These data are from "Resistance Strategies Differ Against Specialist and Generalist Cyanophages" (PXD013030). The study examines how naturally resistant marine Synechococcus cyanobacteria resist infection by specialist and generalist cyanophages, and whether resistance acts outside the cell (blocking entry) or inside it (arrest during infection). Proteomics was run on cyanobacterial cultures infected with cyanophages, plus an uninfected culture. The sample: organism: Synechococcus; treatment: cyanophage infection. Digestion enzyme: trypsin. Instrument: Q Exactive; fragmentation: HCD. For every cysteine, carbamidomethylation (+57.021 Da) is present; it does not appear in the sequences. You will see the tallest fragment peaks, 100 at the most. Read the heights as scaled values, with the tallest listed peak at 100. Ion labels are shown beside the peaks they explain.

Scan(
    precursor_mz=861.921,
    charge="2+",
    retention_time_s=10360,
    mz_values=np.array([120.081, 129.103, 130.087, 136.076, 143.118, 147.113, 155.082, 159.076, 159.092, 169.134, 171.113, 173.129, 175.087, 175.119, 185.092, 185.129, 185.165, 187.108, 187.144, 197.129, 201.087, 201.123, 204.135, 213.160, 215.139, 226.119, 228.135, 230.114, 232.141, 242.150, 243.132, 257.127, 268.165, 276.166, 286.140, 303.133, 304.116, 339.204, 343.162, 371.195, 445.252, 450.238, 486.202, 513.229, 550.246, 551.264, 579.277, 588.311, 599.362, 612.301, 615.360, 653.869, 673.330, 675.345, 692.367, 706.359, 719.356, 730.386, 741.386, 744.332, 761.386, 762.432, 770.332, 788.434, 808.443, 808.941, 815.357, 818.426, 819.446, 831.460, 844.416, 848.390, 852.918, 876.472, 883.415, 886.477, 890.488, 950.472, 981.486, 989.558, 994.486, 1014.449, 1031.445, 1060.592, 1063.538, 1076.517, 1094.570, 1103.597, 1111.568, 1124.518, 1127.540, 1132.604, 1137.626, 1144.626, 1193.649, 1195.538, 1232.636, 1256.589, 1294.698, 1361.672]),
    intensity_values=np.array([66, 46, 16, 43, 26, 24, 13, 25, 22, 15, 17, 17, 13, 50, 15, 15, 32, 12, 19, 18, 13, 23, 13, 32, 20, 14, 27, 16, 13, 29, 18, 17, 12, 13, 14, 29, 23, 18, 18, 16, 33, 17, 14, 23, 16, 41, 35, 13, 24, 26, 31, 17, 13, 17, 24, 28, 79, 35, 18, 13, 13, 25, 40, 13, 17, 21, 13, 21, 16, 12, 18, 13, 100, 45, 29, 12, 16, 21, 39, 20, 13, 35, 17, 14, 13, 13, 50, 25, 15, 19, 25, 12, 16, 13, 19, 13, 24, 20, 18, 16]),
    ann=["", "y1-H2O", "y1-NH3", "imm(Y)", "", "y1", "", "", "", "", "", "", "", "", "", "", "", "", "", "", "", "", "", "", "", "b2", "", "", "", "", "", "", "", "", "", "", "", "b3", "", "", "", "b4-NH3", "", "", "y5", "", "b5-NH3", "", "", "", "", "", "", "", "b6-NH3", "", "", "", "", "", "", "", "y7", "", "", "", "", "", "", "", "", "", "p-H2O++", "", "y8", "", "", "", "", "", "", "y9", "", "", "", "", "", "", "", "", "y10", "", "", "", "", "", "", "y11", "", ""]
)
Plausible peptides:
1) QPLQELMLGYSDSNK | 99%
Mods: none | Molecular formula: C74H119N19O26S | Monoisotopic mass: 1721.8294 Da | Cleavages seen: 9 of 14 | Precursor neutral mass: 1721.827 Da | Order not shown by the fragments: Q1-P2, G9-Y10, S11-N14